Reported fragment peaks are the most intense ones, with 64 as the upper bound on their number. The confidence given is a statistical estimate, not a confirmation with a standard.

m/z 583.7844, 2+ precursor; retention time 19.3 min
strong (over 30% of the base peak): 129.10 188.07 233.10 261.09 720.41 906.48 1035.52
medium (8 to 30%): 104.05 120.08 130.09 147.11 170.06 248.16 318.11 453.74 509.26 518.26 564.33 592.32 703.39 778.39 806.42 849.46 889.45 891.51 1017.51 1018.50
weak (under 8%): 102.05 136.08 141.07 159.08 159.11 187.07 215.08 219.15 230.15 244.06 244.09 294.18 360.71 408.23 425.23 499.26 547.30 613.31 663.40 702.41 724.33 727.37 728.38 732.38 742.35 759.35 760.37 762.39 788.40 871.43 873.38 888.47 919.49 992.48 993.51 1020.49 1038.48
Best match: MEGEGVRNFK, high, 99%
Mods: none; Molecular formula: C49H79N15O16S; Precursor mass error: -0.6 ppm; Explained intensity: 72%; Cleavages seen: 9 of 9; Order not fixed by the main ion series: none
Matched peaks: [(147.11, "y1"), (294.18, "y2"), (408.23, "y3"), (564.33, "y4"), (663.40, "y5"), (720.41, "y6"), (360.71, "y6^2"), (849.46, "y7"), (425.23, "y7^2"), (906.48, "y8"), (453.74, "y8^2"), (1035.52, "y9"), (518.26, "y9^2"), (261.09, "b2"), (318.11, "b3"), (759.35, "b7"), (873.38, "b8"), (129.10, "y1-H2O"), (130.09, "y1-NH3"), (547.30, "y4-NH3"), (703.39, "y6-NH3"), (888.47, "y8-H2O"), (889.45, "y8-NH3"), (1017.51, "y9-H2O"), (1018.50, "y9-NH3"), (509.26, "y9-H2O^2"), (233.10, "a2"), (159.08, "int EG-CO"), (187.07, "int EG"), (244.09, "int GEG"), (102.05, "immonium E"), (104.05, "immonium M"), (120.08, "immonium F")]

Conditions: Experimental condition: run type: standard. Fragment ions were generated by HCD. Material: synthetic peptides.